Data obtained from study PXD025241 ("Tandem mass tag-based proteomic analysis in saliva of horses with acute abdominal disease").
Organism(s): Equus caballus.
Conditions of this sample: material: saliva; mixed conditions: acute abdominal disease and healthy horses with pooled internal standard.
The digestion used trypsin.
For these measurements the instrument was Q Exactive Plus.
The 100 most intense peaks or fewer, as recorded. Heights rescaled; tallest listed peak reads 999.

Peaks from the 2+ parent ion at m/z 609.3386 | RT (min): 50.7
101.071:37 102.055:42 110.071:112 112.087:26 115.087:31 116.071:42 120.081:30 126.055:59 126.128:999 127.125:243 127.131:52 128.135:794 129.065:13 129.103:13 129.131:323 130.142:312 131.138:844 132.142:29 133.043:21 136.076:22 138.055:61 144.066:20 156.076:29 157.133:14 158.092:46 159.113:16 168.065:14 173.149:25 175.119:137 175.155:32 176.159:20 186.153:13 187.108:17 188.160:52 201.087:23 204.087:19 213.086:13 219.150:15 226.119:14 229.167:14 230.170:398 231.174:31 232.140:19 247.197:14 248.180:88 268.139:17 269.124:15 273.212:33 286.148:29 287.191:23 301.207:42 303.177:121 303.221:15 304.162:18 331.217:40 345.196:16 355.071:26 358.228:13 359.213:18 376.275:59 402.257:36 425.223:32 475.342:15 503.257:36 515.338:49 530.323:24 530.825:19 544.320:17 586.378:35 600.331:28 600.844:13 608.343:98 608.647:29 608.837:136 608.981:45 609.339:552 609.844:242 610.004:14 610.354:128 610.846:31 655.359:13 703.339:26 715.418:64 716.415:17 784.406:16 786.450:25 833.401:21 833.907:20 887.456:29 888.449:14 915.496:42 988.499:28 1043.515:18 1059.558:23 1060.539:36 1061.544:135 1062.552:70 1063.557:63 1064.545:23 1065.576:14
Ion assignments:
175.12 y_1
303.18 y_2
503.26 y_4
703.34 y_6
887.46 y_8
331.22 b_1
402.26 b_2
515.34 b_3
586.38 b_4
715.42 b_5
786.45 b_6
915.50 b_7
158.09 y_1-NH3
286.15 y_2-NH3
303.22 a_1
600.33 parent-H2O(2+)
609.34 parent(2+)
101.07 imm. Q
102.06 imm. E
112.09 imm. R-NH3
230.17 whole tag
126.13 reporter
127.13 reporter
127.13 reporter
128.14 reporter
129.13 reporter
130.14 reporter
131.14 reporter
132.14 reporter 13C
231.17 whole tag 13C
609.84 parent(2+) 13C
716.42 b_5 13C
Peptide: (+229.16)-TAIAEAEQR (99%)
Mods: a TMT 6/10/11-plex tag on the N-terminus | Formula: C48[13C]4H89N14[15N]O18 | Monoisotopic mass: 1216.6615 Da | Intensity explained: 72% | Backbone bonds with an ion: 8 of 8 | Neutral mass: 1216.663 Da | Cleavage: one end was not made by the enzyme